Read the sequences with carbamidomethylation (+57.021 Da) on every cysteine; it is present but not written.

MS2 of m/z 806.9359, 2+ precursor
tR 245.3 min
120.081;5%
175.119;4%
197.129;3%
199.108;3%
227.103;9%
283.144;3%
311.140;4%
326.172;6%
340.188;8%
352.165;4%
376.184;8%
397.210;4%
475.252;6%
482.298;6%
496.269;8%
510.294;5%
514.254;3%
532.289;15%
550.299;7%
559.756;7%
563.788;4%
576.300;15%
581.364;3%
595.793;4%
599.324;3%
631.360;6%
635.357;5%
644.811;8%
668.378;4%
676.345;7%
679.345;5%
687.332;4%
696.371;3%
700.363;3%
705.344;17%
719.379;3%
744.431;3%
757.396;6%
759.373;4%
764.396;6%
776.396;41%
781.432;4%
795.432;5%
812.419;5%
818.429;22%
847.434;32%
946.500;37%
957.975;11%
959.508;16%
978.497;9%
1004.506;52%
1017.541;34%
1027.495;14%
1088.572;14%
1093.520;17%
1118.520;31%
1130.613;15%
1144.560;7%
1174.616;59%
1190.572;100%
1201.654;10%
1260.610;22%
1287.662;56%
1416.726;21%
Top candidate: VPELGLWLETVNDK
Assignment confidence: almost certain
Runners-up: none
Modified residues: none; Formula: C74H117N17O23; Monoisotopic mass: 1611.8508 Da; Mass error: +4.0 ppm; Explained intensity: 30%; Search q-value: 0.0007; Protein: Transmembrane protein 87B (TMEM87B, Q96K49); Residues: 43-56
Peak identities: {"1174.62": "y10", "1004.51": "y8", "818.43": "y7", "1416.73": "y12", "705.34": "y6", "576.30": "y5", "376.18": "y3", "340.19": "internal PEL", "550.30": "y9-H2O 2+", "326.17": "b3", "757.40": "y13 2+", "475.25": "y4", "635.36": "y11-H2O 2+", "795.43": "b7", "510.29": "internal PELGL", "687.33": "y6-H2O", "397.21": "internal PELG", "696.37": "internal PELGLW", "700.36": "y12-NH3 2+", "197.13": "b2"}

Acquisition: The study covers Homo sapiens and Toxoplasma gondii RH. Conditions of this sample: strain: RH AP2XII-1 mAID / AP2XI-2 mAID; material: infected human foreskin fibroblast cells; genotype: AP2XII-1 and AP2XI-2 conditional double knockdown (auxin-inducible degron); treatment: indole-3-acetic acid (AP2 depletion); time: 48 h; medium: DMEM with 10% fetal bovine serum. Cleaved with trypsin. Instrument for these spectra: Q Exactive HF.